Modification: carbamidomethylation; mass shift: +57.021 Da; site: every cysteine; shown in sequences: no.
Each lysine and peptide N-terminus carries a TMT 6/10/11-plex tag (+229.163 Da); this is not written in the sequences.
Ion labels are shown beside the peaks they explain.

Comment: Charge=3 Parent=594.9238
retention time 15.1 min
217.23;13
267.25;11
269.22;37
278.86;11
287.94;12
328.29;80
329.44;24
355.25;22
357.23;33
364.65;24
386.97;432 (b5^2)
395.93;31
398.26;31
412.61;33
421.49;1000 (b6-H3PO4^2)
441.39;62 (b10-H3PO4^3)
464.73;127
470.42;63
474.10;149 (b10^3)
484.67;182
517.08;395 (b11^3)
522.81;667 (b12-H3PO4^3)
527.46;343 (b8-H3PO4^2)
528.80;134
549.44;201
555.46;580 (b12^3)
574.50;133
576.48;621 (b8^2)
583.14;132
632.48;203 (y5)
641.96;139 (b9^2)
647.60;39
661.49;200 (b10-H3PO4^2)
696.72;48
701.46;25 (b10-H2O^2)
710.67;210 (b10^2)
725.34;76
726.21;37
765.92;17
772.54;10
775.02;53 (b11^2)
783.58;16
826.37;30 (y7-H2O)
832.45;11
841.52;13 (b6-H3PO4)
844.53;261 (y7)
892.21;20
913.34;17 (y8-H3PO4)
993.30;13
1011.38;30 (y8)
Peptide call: VARTDS[Phospho]PDMHEDT
Confidence in the match: 99%
Molecular formula: C66[13C]4H113N19[15N]O30PS
Calculated monoisotopic mass: 1781.7494 Da
Error: +0.1 ppm
Matched intensity: 77%
Bonds covered: 7 of 12
Species: Homo sapiens
Precursor neutral mass: 1781.750 Da
Residues whose order the peaks leave open: V1-D5, P7-D8

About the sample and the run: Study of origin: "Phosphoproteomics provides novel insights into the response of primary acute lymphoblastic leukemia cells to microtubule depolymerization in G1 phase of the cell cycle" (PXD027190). The specimen is from Homo sapiens. RIPA lysis, FASP trypsin/LysC digestion, TMT10-plex labelling, TiO2 and Fe-NTA phosphopeptide enrichment, basic pH RP fractionation into 18 super-fractions, nanoLC C18, Orbitrap Fusion Lumos SPS-MS3. Peptides were produced with trypsin as the protease. The spectra were recorded on Orbitrap Fusion Lumos. Fragment m/z values are accurate only to about 0.5.